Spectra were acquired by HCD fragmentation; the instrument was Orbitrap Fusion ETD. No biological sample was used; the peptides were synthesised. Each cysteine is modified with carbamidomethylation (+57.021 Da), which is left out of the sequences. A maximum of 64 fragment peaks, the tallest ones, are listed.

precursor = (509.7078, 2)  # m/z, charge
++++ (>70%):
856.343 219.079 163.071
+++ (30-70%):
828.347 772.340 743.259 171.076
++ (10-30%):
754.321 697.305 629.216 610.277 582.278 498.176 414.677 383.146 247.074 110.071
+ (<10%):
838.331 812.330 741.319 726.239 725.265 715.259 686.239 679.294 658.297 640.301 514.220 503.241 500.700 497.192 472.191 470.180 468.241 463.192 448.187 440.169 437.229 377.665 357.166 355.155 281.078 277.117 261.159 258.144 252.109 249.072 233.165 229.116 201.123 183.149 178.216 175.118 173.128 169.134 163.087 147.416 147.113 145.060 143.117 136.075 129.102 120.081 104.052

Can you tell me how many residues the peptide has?
The peptide has 11 residues.

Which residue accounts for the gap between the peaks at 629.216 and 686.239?
Gap of 57.023 observed, consistent with residue mass 57.021 for glycine (G).

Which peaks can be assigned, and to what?
y2 at 163.071; y7 at 658.297; y9 at 772.340; b2 at 247.074; b5 at 498.176; b6 at 629.216; b7 at 686.239; b8 at 743.259; b9 at 856.343; b10²⁺ at 472.191; y2-H2O at 145.060; y3-H2O at 258.144; y8-H2O at 697.305; y9-H2O²⁺ at 377.665; b9-H2O at 838.331; a2 at 219.079; a5 at 470.180; a8 at 715.259; a9 at 828.347; precursor-H2O²⁺ at 500.700; internal LS-CO at 173.128; internal LS at 201.123; internal GGH at 252.109; internal MGGH at 383.146; immonium M at 104.052; immonium H at 110.071

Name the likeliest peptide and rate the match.
DMGGHMGGLSG (confidence 0.99)